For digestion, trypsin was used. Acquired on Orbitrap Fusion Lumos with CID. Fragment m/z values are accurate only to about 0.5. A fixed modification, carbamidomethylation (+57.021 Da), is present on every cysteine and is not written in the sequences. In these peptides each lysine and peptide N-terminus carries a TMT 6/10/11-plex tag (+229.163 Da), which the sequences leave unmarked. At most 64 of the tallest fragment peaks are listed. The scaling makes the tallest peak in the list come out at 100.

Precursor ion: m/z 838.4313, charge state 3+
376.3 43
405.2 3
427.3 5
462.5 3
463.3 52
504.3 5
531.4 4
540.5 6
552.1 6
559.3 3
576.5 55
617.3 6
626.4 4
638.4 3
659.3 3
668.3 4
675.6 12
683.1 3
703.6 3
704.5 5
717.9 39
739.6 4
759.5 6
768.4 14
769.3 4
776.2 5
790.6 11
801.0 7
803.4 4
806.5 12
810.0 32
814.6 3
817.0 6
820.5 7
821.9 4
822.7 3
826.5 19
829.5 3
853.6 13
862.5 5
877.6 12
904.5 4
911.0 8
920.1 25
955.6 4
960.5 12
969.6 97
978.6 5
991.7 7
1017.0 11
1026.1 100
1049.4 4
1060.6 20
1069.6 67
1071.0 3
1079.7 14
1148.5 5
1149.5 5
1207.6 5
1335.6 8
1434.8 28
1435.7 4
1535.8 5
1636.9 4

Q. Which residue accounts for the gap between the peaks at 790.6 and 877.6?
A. The gap comes to 87.0. The residue that fits is serine (S), residue mass 87.0.

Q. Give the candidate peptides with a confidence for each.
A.
1. TLDCGSQTDQVTTSDVISK	0.99

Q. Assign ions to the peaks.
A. {"376.3": "y1", "463.3": "y2", "531.4": "a3", "540.5": "y8++", "576.5": "y3", "659.3": "b10-H2O++", "668.3": "b10++", "675.6": "y4", "717.9": "b11++", "768.4": "b12++", "790.6": "y5", "810.0": "b13-H2O++", "817.0": "y13-H2O++", "853.6": "b14-H2O++", "862.5": "b14++", "877.6": "y6", "911.0": "b15-H2O++", "920.1": "b15++", "960.5": "b16-H2O++ or y7-H2O", "969.6": "b16++", "978.6": "y7", "1017.0": "b17-H2O++", "1026.1": "b17++", "1060.6": "b18-H2O++", "1069.6": "b18++", "1079.7": "y8", "1207.6": "b9", "1335.6": "b10", "1434.8": "b11", "1435.7": "b11 isotope", "1535.8": "b12", "1636.9": "b13"}

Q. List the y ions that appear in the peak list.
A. y1, y2, y3, y4, y5, y6, y7 and y8.

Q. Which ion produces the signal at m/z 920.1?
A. The ion b15++ gives the peak at m/z 920.1; it corresponds to the first 15 residues (TLDCGSQTDQVTTSD), charge 2+.

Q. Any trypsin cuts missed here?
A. Zero.